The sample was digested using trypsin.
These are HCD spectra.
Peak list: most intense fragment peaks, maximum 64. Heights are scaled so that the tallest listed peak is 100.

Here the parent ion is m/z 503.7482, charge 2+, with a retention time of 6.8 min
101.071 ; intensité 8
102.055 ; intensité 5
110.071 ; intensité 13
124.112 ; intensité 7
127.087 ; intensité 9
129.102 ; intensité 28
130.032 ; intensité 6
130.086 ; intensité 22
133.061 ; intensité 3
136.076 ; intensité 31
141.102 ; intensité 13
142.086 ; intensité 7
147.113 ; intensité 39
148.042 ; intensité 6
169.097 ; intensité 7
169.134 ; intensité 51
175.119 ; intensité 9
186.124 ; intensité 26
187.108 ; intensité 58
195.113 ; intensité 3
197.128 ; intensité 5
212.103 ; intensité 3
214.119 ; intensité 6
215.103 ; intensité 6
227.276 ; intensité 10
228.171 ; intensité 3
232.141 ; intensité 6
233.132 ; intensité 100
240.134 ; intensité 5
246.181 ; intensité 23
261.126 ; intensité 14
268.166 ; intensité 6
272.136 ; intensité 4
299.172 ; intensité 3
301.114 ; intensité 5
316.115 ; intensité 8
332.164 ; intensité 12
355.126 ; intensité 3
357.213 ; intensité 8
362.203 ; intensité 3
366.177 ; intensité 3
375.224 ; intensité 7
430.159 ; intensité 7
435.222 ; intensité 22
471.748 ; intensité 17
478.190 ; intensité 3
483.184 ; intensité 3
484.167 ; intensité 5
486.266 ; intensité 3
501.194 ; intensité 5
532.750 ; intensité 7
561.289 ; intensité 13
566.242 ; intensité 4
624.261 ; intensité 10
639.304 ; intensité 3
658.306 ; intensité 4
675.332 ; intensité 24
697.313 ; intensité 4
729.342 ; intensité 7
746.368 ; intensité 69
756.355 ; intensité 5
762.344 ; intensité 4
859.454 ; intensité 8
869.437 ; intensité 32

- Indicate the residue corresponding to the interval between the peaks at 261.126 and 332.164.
  Spacing 71.038 -> alanine (A), residue mass 71.037.

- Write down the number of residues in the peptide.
  The peptide has 9 residues.

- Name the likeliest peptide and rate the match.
  M[Oxidation]IANGEEVK
Confidence in the match: high, 99%

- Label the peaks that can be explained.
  {"147.113": "y(1) +K", "246.181": "y(2) +V", "375.224": "y(3) +E", "561.289": "y(5) +GE", "675.332": "y(6) +N", "746.368": "y(7) +A", "859.454": "y(8) +I", "261.126": "b(2) +M[Oxidation]I", "332.164": "b(3) +A", "129.102": "y(1)-H2O", "130.086": "y(1)-NH3", "228.171": "y(2)-H2O", "357.213": "y(3)-H2O", "658.306": "y(6)-NH3", "729.342": "y(7)-NH3", "197.128": "b(2)-CH4SO", "268.166": "b(3)-CH4SO", "697.313": "b(7)-CH4SO", "233.132": "a(2)", "471.748": "prec-CH4SO++", "299.172": "internal IAN", "301.114": "internal NGE", "316.115": "internal GEE", "430.159": "internal NGEE", "102.055": "Imm-E"}